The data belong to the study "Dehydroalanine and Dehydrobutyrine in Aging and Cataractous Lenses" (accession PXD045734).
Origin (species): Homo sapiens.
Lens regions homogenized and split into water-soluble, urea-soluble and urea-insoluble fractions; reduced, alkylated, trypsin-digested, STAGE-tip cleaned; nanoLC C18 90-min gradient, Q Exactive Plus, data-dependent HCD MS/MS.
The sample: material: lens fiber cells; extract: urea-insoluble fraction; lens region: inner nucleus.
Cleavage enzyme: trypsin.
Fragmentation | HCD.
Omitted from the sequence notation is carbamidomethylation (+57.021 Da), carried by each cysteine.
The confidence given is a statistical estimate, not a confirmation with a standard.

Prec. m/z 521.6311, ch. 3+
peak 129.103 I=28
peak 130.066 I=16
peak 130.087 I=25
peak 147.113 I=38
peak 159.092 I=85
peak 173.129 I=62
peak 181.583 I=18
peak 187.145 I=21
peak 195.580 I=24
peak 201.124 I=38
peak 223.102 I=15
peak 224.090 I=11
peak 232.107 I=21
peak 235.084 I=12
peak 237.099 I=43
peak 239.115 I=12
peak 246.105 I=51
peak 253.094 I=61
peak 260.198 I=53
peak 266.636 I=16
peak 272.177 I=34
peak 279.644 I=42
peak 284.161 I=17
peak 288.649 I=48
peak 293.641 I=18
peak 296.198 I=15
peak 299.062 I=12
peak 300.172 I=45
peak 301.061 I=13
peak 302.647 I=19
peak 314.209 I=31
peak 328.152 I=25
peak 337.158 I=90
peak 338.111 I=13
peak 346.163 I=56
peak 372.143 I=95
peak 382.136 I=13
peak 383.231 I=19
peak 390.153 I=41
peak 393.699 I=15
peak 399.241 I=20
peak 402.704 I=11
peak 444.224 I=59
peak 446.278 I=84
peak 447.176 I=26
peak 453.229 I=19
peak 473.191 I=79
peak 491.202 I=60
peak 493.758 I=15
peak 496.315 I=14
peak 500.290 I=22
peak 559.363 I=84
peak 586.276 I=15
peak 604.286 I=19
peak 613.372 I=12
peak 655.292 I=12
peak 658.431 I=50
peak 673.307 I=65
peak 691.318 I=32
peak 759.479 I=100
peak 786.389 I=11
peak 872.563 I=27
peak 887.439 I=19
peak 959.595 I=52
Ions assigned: 759.479 = y6 | 372.143 = b3-H2O | 337.158 = b6-H2O^2+ | 159.092 = W immonium | 559.363 = y4 | 446.278 = y3 | 473.191 = b4-H2O | 673.307 = b6-H2O | 173.129 = int. LS-CO | 253.094 = b2 | 491.202 = b4 | 444.224 = b8-H2O^2+ | 346.163 = b6^2+ | 260.198 = y2 | 959.595 = y8 | 246.105 = b4^2+ | 658.431 = y5 | 300.172 = int. LW | 237.099 = b4-H2O^2+ | 390.153 = b3 | 147.113 = y1 | 201.124 = int. LS | 272.177 = int. LW-CO | 691.318 = b6 | 314.209 = int. LSL | 129.103 = y1-H2O | 872.563 = y7 | 130.087 = y1-NH3 | 195.580 = b3^2+ | 500.290 = int. TVLW | 399.241 = int. VLW | 887.439 = b8-H2O | 302.647 = b5^2+ | 604.286 = b5 | 453.229 = b8^2+ | 293.641 = b5-H2O^2+ | 493.758 = b9-H2O^2+ | 393.699 = b7-H2O^2+ | 296.198 = int. LSL-H2O | 586.276 = b5-H2O | 239.115 = int. HT | 235.084 = b2-H2O | 402.704 = b7^2+ | 786.389 = b7-H2O
Best hit: HDHTLSLTVLWLK, confident
Modifications: none
Elemental formula: C73H115N19O19
Monoisotopic mass: 1561.8617 Da
Precursor mass error: +6.3 ppm
Bonds covered: 11 of 12
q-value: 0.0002
From protein: Neuronal cell adhesion molecule (NRCAM, Q92823)
Species: Homo sapiens